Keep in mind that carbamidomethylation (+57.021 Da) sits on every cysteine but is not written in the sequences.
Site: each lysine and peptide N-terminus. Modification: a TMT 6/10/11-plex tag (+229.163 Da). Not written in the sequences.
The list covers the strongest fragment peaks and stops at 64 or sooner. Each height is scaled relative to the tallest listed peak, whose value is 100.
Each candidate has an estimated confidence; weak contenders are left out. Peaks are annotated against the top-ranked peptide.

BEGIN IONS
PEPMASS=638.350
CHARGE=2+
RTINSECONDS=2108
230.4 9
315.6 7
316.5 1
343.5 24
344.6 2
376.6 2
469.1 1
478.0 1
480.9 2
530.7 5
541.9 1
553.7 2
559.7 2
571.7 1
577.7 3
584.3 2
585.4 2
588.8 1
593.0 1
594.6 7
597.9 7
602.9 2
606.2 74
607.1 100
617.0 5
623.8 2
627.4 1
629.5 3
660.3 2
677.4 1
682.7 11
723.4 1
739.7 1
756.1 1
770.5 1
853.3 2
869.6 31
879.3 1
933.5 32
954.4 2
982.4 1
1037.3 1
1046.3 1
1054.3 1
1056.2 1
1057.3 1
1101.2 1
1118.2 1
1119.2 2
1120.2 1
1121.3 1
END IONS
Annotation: 315.6 is a1; 343.5 is b1; 553.7 is b3; 594.6 is y5; 629.5 is precursor-H2O^2; 682.7 is b4; 933.5 is y8
Proposed sequence: LPLEGNTM(+15.99)R (0.99)
PTMs: oxidation on M8
Chemical formula: C51[13C]4H95N14[15N]O17S
Theoretical neutral mass: 1274.6856 Da
Share of listed intensity explained: 23%
Cleavages seen: 3 of 8
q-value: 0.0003
Source protein: Nidogen-1 (NID1, P14543)
Position in protein: 957-965
Taxon: Homo sapiens

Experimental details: Sample from Homo sapiens. The sample: run type: fraction series; material: hiPSC-derived pancreatic endocrine cells and adult pancreatic islets (mixed in TMT pool); extract: basic pH reversed-phase peptide fraction. Cleaved with trypsin. Acquisition: CID on Orbitrap Fusion. Fragment masses are of low resolution, good to about 0.5 m/z.